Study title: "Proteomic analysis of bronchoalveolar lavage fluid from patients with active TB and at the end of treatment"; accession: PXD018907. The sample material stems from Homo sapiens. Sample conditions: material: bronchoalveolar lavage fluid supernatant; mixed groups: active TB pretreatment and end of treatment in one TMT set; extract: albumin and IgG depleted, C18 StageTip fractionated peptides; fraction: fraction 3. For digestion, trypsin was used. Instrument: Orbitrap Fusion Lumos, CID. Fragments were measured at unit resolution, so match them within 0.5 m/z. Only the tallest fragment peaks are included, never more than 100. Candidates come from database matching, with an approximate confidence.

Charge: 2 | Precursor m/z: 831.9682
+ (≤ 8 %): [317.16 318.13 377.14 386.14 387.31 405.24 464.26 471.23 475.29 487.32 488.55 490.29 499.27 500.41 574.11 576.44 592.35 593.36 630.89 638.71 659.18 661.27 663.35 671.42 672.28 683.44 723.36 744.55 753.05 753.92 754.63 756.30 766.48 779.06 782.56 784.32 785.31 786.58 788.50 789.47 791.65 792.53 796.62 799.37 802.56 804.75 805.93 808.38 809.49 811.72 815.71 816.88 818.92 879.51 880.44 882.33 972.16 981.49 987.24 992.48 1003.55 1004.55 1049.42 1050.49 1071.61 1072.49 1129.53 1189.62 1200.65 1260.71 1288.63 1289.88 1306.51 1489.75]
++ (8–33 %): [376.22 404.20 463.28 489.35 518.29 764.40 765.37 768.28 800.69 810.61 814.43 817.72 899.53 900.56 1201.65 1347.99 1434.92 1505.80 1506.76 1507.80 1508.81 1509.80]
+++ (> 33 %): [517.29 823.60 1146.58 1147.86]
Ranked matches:
1) [TMT6plex]-SSLPGLDTAESK[TMT6plex]: 99%
PTMs: a TMT 6/10/11-plex tag on the N-terminus and a TMT 6/10/11-plex tag on K12
Chemical formula: C66[13C]8H125N15[15N]2O25
Calculated monoisotopic mass: 1661.9242 Da
Intensity explained: 32%
Bond coverage: 9 of 11
Organism: Homo sapiens
Cleavage: one end was not made by the enzyme
Marked peaks: [(517.29, "b3"), (1146.58, "y9"), (764.40, "y5"), (404.20, "b2"), (489.35, "a3"), (518.29, "b3 M+1"), (899.53, "b7"), (376.22, "y1 or a2"), (463.28, "y2"), (317.16, "b1"), (405.24, "b2 M+1"), (879.51, "y6"), (499.27, "b3-H2O"), (663.35, "y4"), (464.26, "y2 M+1"), (386.14, "b2-H2O"), (592.35, "y3"), (992.48, "y7"), (1200.65, "b10"), (671.42, "b5"), (1129.53, "y9-NH3"), (593.36, "y3 M+1"), (387.31, "b2-H2O M+1"), (1071.61, "b9")]